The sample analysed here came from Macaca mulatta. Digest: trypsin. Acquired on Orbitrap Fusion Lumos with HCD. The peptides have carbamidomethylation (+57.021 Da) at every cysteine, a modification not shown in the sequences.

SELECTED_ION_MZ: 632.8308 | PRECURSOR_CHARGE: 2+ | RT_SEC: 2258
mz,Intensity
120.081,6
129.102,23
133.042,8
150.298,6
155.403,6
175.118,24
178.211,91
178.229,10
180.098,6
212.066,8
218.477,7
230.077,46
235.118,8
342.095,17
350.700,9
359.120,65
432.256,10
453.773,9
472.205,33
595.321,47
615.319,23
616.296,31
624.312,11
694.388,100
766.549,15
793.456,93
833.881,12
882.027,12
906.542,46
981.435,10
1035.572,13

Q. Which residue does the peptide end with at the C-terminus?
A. Arginine (R).

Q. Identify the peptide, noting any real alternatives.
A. DNELVVYKER - 99%

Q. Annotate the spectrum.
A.
y1 175.12
b2-H2O 212.07
b2 230.08
b3-NH3 342.10
b3 359.12
y3 432.26
y7^2 453.77
b4 472.21
y4 595.32
prec-NH3^2 624.31
y5 694.39
y6 793.46
y7 906.54